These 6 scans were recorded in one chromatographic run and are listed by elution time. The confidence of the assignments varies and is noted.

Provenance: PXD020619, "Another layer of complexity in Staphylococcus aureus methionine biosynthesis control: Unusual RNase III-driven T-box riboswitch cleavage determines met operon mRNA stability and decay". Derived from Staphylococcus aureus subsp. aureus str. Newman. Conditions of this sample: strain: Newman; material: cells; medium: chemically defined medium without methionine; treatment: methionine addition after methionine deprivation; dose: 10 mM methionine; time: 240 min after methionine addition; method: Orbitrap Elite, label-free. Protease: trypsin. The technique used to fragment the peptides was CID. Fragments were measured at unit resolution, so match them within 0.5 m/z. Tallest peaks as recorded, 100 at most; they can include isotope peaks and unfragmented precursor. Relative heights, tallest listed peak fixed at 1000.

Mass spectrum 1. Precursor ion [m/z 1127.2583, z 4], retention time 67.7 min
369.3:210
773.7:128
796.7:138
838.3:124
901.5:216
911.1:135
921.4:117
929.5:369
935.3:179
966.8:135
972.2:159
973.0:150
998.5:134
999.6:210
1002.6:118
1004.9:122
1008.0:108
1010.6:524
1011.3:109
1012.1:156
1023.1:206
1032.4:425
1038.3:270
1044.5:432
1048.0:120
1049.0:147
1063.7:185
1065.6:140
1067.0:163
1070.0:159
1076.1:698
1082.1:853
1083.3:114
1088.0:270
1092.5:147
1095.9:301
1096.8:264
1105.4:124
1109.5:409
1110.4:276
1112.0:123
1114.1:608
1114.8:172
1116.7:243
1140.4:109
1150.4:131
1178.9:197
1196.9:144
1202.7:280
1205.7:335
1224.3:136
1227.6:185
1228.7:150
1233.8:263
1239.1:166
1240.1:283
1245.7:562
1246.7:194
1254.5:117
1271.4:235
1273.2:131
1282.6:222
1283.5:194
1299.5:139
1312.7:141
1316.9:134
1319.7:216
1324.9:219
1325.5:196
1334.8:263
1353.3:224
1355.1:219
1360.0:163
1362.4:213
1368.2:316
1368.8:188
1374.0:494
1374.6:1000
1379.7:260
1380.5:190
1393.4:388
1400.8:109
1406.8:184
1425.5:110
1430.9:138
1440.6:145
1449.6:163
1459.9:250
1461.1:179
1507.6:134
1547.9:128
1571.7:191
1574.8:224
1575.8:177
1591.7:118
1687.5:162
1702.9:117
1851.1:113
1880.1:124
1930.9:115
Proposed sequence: QSIDTNSHQDHTEDVEKDQSELEHQDTIENTEQQFPPR at M+1
Match confidence: more likely than not
Other possibilities: QSIDTNSHQDHTEDVEKDQ(deam)SELEHQDTIENTEQQFPPR, less likely
Fragment annotation (top candidate): 369.3 y3, 901.5 y7, 1002.6 y8, 1116.7 y9, 1245.7 y10, 1574.8 y13, 1702.9 y14, 1271.4 y21^2, 1449.6 y24^2, 966.8 y24^3, 1048.0 y26^3, 1430.9 y36^3, 1011.3 b9, 935.3 b24^3, 1227.6 y10-18, 1109.5 b10-17, 1591.7 b14-17, 1095.9 b19-18^2 or b19-17^2, 1393.4 y35^3 or b24-18^2, 1459.9 y37^3 or y12, 1110.4 b10-17 iso1, 1228.7 y10-18 iso1, 1246.7 y10 iso1, 1575.8 y13 iso1

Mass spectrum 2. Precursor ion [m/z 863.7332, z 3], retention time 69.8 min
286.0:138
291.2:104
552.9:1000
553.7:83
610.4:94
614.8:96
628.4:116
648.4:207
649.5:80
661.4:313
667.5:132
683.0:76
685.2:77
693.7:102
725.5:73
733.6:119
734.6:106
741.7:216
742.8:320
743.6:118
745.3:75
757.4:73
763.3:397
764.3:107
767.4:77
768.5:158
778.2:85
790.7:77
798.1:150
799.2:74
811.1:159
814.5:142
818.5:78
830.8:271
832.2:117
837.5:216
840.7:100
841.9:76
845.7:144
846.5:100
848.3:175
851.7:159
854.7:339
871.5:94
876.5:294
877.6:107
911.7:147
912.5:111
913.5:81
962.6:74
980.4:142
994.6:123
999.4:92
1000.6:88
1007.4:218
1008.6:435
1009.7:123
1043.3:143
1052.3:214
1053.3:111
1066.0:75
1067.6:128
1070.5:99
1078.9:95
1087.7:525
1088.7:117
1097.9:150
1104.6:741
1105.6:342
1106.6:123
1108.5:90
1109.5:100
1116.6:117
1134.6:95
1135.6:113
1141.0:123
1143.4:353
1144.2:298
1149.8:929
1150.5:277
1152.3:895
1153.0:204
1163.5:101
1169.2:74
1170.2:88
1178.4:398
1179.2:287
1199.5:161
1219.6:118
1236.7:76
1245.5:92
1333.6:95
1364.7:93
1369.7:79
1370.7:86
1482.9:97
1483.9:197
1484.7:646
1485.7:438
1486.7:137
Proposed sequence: VWEASGHLNNFNDPMIDNK(cm)DSK
Match confidence: less likely
Fragment annotation: 1008.6 y8, 741.7 y12^2, 980.4 y16^2, 1152.3 y20^2, 286.0 b2, 767.4 b7, 994.6 b9, 1108.5 b10, 628.4 b11^2, 1369.7 b12, 685.2 b12^2, 1484.7 b13, 742.8 b13^2, 1178.4 b20^2, 1236.7 y21-18^2, 1087.7 y19^2 or y9-18, 1009.7 y8 iso1, 1485.7 b13 iso1

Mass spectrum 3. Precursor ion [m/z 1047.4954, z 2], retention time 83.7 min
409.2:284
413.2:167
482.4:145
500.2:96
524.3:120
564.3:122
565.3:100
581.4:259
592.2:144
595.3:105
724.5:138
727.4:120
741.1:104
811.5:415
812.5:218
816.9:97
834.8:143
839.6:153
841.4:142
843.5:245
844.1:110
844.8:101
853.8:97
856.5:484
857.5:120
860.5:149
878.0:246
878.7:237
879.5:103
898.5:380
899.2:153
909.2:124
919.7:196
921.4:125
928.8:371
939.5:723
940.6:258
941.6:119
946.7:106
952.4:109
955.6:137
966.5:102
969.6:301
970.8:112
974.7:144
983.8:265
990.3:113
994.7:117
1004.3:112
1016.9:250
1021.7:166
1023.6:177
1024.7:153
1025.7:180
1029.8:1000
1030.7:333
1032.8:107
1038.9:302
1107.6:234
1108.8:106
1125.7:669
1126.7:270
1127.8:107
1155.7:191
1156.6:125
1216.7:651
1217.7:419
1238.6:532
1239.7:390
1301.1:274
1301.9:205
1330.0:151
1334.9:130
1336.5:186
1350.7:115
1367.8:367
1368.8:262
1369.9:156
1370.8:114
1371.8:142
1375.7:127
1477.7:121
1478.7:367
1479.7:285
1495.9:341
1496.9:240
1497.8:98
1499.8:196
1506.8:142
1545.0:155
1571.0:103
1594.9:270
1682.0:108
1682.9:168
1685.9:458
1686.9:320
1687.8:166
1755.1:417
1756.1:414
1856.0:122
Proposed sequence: (cam)-AGINSVQELADKSEADMMK
Match confidence: more likely than not
Fragment annotation: 409.2 y3, 524.3 y4, 595.3 y5, 724.5 y6, 811.5 y7, 939.5 y8, 1125.7 y10, 1238.6 y11, 1367.8 y12, 1495.9 y13, 1594.9 y14, 1682.0 y15, 841.4 y15^2, 898.5 y16^2, 983.8 y18^2, 413.2 b4, 500.2 b5, 727.4 b7, 856.5 b8, 969.6 b9, 1155.7 b11, 1499.8 b14, 1571.0 b15, 1685.9 b16, 921.4 y8-18, 1350.7 y12-17, 1477.7 y13-18, 482.4 b5-18, 581.4 b6-18, 839.6 b8-17, 1023.6 b10-17, 974.7 b18^2 or y18-18^2, 1038.9 parent-18^2, 812.5 y7 iso1, 857.5 b8 iso1, 940.6 y8 iso1, 1126.7 y10 iso1, 1156.6 b11 iso1, 1239.7 y11 iso1, 1368.8 y12 iso1, 1496.9 y13 iso1, 1686.9 b16 iso1

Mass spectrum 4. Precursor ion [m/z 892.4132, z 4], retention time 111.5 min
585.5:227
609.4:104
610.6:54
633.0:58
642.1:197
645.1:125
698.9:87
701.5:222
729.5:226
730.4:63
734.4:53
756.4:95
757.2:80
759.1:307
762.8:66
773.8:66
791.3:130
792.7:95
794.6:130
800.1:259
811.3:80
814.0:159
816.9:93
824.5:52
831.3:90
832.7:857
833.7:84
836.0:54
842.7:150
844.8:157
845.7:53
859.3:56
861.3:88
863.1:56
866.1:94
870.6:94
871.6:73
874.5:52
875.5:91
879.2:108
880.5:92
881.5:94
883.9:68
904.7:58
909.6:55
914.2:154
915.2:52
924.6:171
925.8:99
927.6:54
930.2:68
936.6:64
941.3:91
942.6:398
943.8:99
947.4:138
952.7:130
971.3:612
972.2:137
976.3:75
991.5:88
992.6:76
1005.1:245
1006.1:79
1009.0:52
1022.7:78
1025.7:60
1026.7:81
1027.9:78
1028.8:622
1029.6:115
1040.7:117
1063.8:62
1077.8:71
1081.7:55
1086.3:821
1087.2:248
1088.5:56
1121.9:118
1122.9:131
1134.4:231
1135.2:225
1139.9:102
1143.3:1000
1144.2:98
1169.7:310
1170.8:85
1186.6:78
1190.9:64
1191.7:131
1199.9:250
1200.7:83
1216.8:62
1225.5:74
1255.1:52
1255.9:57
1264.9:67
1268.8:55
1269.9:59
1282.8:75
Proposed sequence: (cam)-LDEKGEPTLELNDDGGYFDLAPTDLGENC(cam)RR
Match confidence: less likely
Other possibilities: LDEK(cam)GEPTLELNDDGGYFDLAPTDLGENC(cam)RR, less likely; LD(cam)EKGEPTLELNDDGGYFDLAPTDLGENC(cam)RR, less likely; LDEKGE(cam)PTLELNDDGGYFDLAPTDLGENC(cam)RR, less likely
Same sequence; the site is what is uncertain.
Fragment annotation (top candidate): 734.4 y5, 791.3 y6, 759.1 y13^2, 832.7 y14^2, 914.2 y15^2, 942.6 y16^2, 971.3 y17^2, 1028.8 y18^2, 1086.3 y19^2, 1143.3 y20^2, 1199.9 y21^2, 729.5 b6, 1040.7 b9, 1169.7 b10, 585.5 b10^2, 698.9 b12^2, 814.0 b14^2, 842.7 b15^2, 952.7 b17^2, 730.4 b6 iso1, 1170.8 b10 iso1

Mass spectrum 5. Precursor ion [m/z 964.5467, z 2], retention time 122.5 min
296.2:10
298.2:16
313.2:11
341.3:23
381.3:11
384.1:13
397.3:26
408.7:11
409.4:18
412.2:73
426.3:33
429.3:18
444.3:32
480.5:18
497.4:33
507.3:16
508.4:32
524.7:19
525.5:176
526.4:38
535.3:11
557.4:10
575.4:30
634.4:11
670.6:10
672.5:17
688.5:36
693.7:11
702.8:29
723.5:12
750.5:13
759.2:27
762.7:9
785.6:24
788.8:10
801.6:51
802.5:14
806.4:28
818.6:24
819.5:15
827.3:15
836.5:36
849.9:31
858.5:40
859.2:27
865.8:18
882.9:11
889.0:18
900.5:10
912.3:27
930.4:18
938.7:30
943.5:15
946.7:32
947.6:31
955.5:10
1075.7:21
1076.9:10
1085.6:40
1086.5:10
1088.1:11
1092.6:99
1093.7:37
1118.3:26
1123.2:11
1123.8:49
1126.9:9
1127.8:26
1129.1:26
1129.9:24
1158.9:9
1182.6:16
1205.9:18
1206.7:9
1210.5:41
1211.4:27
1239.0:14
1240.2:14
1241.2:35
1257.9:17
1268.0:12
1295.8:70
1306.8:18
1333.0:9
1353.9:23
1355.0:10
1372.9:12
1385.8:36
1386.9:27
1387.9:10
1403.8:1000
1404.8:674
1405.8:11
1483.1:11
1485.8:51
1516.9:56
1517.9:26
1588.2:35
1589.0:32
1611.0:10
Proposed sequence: no confident match

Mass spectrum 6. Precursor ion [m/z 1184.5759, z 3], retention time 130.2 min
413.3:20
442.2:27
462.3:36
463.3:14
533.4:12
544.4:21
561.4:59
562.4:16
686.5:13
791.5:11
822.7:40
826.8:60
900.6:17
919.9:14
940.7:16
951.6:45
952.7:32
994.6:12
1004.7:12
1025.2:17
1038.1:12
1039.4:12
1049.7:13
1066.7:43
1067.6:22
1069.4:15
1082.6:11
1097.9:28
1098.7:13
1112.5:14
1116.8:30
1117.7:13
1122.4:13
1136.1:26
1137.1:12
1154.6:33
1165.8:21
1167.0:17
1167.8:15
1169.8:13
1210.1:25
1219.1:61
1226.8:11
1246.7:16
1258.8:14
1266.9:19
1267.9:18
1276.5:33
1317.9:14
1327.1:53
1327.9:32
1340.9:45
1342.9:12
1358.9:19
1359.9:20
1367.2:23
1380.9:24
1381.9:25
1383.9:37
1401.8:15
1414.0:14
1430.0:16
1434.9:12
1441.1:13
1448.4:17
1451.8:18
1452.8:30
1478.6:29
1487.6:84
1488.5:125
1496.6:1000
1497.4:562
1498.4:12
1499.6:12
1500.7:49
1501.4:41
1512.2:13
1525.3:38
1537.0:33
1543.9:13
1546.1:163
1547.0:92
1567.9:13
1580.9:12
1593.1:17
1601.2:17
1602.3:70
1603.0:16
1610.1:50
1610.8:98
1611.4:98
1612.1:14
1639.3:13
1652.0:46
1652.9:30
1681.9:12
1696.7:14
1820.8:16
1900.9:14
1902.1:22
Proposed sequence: (cam)-FKEVPELTDEIANELDAEANTVDEYKENLR
Match confidence: about even
Other possibilities: FK(cam)EVPELTDEIANELDAEANTVDEYKENLR, less likely
Same sequence; the site is what is uncertain.
Fragment annotation (top candidate): 822.7 y6, 951.6 y7, 1066.7 y8, 1165.8 y9, 1380.9 y11, 1652.0 y14, 826.8 y14^2, 1097.9 y19^2, 1219.1 y21^2, 1276.5 y22^2, 1496.6 y26^2, 1546.1 y27^2, 462.3 b3, 561.4 b4, 1116.8 b9, 1487.6 y26-18^2, 1537.0 y27-18^2, 544.4 b4-17, 1340.9 b11-18, 463.3 b3 iso1, 562.4 b4 iso1, 952.7 y7 iso1, 1067.6 y8 iso1, 1117.7 b9 iso1, 1381.9 y11 iso1, 1652.9 y14 iso1